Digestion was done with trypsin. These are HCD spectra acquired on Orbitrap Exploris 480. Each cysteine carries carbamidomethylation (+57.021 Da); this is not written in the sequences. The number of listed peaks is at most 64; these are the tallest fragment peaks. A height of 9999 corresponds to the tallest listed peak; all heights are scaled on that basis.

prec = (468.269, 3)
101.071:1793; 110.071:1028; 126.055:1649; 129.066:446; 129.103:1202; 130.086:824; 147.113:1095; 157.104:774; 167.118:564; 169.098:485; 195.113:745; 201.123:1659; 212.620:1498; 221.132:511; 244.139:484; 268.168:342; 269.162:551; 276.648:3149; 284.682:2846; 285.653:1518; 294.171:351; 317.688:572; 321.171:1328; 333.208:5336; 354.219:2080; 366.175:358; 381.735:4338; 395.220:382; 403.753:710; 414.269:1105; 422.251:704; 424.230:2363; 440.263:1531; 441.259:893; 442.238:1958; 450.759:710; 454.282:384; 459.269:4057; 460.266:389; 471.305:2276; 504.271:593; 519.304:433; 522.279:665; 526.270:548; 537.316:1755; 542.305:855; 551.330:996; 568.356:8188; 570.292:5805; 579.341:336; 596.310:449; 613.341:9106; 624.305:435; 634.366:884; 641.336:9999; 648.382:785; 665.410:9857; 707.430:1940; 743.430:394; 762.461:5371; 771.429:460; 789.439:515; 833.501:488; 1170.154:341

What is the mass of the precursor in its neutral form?
1401.785 Da, obtained as 3 × (m/z − 1.00728).

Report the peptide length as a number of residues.
13 residues long.

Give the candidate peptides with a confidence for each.
RSPTQAPPPPARK
Estimated confidence: 99%

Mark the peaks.
101.071 is imm. Q, 129.103 is y1-H2O, 130.086 is y1-NH3, 147.113 is y1, 167.118 is internal-PP-CO, 169.098 is internal-AP, 195.113 is internal-PP, 212.620 is b4-H2O 2+, 244.139 is b2, 276.648 is b5-H2O 2+, 284.682 is y5 2+, 285.653 is b5 2+, 321.171 is b6 2+, 333.208 is y6 2+, 381.735 is y7 2+, 422.251 is internal-PPAR, 424.230 is b4-H2O, 442.238 is b4, 454.282 is y4-NH3, 471.305 is y4, 519.304 is internal-PPPAR, 551.330 is y5-NH3, 568.356 is y5, 613.341 is a6, 624.305 is b6-NH3, 641.336 is b6, 648.382 is y6-NH3, 665.410 is y6, 762.461 is y7, 833.501 is y8

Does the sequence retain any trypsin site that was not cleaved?
missed=2; after R1 and R12.

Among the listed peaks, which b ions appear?
b2, b4, b5 and b6.

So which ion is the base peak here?
m/z 641.336 corresponds to b6, i.e. the first 6 residues (RSPTQA), charge 1+.

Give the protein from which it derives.
Sorbin and SH3 domain containing 2 (Sorbs2, D3Z0N2), residues 27 to 39.